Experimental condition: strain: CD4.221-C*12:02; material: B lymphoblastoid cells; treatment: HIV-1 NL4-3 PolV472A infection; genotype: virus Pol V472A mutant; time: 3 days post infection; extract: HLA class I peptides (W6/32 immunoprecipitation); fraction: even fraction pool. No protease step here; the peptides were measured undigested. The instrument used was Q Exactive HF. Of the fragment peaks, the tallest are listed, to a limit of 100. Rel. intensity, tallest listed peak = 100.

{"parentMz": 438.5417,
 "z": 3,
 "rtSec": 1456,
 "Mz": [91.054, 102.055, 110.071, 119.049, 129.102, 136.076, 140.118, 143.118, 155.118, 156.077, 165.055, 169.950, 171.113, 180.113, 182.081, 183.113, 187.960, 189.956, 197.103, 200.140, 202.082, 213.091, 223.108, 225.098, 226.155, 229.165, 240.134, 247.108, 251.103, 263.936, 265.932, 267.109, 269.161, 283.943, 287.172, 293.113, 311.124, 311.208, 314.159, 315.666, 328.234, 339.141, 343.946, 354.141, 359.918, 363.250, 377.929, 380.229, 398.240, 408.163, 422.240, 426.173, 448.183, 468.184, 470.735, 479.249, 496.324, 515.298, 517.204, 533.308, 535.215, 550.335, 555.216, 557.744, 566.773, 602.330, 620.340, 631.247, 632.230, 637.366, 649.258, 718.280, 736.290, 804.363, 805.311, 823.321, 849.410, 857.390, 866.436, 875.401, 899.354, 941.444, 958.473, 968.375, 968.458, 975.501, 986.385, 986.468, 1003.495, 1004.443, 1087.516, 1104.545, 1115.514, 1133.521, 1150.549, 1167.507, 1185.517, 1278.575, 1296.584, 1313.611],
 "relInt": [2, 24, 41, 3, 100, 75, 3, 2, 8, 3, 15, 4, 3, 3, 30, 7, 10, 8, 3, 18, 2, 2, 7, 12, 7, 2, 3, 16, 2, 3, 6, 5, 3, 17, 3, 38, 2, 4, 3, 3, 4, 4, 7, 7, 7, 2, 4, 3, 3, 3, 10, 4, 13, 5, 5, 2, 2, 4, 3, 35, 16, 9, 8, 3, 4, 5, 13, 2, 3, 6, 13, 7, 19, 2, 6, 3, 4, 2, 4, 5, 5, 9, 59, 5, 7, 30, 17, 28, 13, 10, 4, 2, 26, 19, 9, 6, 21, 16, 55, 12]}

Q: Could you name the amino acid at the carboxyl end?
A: Y, that is, tyrosine.

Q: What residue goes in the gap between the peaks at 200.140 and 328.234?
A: The gap comes to 128.094. The residue that fits is lysine (K), residue mass 128.095.

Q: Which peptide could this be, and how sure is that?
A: KAKSYSNSHEY, very high, 99%

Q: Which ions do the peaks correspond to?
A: 182.081 y1 | 311.124 y2 | 448.183 y3 | 535.215 y4 | 649.258 y5 | 736.290 y6 | 899.354 y7 | 986.385 y8 | 557.744 y9++ | 1185.517 y10 | 200.140 b2 | 328.234 b3 | 866.436 b8 | 1003.495 b9 | 566.773 b10++ | 293.113 y2-H2O | 517.204 y4-H2O | 631.247 y5-H2O | 632.230 y5-NH3 | 718.280 y6-H2O | 968.375 y8-H2O | 1167.507 y10-H2O | 183.113 b2-NH3 | 311.208 b3-NH3 | 398.240 b4-NH3 | 849.410 b8-NH3 | 986.468 b9-NH3 | 1115.514 b10-NH3 | 975.501 a9 | 1313.611 precursor | 269.161 AKS-H2O internal | 287.172 AKS internal | 339.141 NSH internal | 354.141 SHE internal | 426.173 SNSH internal | 468.184 NSHE internal | 102.055 imm. E | 110.071 imm. H | 136.076 imm. Y

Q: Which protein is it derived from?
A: Tetratricopeptide repeat protein 23 (TTC23, Q5W5X9, Homo sapiens), residues 51 to 61.